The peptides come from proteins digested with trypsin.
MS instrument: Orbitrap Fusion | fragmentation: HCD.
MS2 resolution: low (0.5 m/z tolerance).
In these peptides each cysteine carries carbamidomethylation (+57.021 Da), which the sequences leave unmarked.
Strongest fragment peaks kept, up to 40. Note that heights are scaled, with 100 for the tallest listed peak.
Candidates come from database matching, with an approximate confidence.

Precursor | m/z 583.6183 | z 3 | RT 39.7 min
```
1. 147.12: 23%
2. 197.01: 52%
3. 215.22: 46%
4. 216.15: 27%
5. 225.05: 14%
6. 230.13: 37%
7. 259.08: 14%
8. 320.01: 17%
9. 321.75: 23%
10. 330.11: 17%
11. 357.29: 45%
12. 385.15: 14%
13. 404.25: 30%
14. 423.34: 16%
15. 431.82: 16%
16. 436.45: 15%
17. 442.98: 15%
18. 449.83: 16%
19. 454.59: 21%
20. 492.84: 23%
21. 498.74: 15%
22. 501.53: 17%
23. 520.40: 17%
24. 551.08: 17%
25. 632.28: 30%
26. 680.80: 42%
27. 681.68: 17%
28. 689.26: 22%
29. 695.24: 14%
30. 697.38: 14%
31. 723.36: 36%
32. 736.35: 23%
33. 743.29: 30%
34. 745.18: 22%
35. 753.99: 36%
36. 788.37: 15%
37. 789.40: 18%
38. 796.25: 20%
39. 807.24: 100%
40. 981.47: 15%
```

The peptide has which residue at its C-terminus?
The residue is lysine (K).

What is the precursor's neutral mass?
1747.833 Da [(m/z − 1.00728) × 3].

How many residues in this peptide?
Residues: 15.

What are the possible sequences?
ELENTNIKPATDEM(ox)K
Assignment confidence: 0.99

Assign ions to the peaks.
147.12 [y1]; 215.22 [a2]; 225.05 [b2-H2O]; 404.25 [y7 2+]; 423.34 [y3]; 520.40 [b9 2+]; 632.28 [y11 2+]; 689.26 [y12 2+]; 753.99 [y13 2+]; 807.24 [y7]

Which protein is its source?
Poly(3-hydroxyalkanoate) polymerase subunit PhaE (phaE, D6GU10), residues 130 to 144.